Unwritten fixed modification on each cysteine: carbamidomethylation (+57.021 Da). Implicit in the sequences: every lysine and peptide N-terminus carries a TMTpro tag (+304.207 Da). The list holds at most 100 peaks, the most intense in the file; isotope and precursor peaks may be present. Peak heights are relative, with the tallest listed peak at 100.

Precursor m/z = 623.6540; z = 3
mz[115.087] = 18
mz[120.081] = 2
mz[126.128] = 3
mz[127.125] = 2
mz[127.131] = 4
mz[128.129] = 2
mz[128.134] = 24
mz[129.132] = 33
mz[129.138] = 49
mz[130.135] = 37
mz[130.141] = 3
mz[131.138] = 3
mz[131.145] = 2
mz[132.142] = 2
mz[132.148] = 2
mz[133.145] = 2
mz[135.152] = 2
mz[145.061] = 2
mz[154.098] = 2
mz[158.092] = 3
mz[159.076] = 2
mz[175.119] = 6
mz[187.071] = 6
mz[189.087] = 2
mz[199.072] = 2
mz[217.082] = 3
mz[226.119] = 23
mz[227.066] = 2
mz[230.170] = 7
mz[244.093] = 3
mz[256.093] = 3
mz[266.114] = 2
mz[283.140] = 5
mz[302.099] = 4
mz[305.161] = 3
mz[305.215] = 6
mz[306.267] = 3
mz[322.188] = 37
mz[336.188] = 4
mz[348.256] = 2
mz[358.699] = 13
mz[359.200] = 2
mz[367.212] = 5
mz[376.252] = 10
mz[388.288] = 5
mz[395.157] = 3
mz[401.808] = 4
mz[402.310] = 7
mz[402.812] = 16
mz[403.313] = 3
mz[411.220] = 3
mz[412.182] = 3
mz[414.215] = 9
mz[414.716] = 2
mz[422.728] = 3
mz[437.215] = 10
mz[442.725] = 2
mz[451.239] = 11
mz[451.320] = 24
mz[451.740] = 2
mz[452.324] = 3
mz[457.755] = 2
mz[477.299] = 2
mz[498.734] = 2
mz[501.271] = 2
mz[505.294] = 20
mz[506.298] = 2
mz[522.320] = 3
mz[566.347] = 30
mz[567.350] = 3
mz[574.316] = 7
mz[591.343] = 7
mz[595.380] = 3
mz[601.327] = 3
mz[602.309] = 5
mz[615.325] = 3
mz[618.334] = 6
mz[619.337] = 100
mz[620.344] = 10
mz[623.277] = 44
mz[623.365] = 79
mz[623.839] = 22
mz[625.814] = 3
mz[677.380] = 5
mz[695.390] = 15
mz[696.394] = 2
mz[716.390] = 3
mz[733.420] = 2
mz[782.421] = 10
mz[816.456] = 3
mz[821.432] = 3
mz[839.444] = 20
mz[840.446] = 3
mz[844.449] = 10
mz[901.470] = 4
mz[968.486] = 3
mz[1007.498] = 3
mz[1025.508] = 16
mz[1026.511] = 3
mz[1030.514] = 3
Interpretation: AENPQGEGSEDK
Confidence: 0.99
Lower-ranked matches: none
Chemical formula: C65[13C]14H127N17[15N]4O30 | Intensity explained: 60% | Cleavages seen: 11 of 11 | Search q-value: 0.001 | From protein: Glutamate rich 3 (Erich3, F6QRE9) | Residues the ladder does not order: none
Peak identities:
451.320 y1+
566.347 y2+
695.390 y3+
782.421 y4+
839.444 y5+
968.486 y6+
1025.508 y7+
625.814 y9++
376.252 b1+
505.294 b2+
619.337 b3+
716.390 b4+
844.449 b5+
901.470 b6+
1030.514 b7+
677.380 y3-H2O+
821.432 y5-H2O+
411.220 y5-H2O++
1007.498 y7-H2O+
601.327 b3-H2O+
602.309 b3-NH3+
348.256 a1+
477.299 a2+
591.343 a3+
816.456 a5+
145.061 internal-GS
159.076 internal-GE-CO
187.071 internal-GE
189.087 internal-SE-CO
199.072 internal-SE-H2O
217.082 internal-SE
226.119 internal-PQ
244.093 internal-EN
283.140 internal-PQG
412.182 internal-PQGE
305.215 cleaved tag
126.128 reporter ion
127.125 reporter ion
127.131 reporter ion
128.129 reporter ion
128.134 reporter ion
129.132 reporter ion
129.138 reporter ion
130.135 reporter ion
130.141 reporter ion
131.138 reporter ion
131.145 reporter ion
132.142 reporter ion
132.148 reporter ion
133.145 reporter ion
135.152 reporter ion
452.324 y1+ 13C
506.298 b2+ 13C
567.350 y2+ 13C
620.344 b3+ 13C
696.394 y3+ 13C
840.446 y5+ 13C
1026.511 y7+ 13C

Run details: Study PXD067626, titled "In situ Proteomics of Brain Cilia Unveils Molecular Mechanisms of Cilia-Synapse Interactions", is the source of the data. The origin of the sample is Mus musculus. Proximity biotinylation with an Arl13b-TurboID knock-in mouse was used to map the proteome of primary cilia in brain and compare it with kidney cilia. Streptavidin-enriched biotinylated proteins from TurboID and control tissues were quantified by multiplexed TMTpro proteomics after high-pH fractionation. The sample: extract: streptavidin-enriched biotinylated proteins; fraction: fraction 1. The digestion used trypsin. Fragmentation: HCD.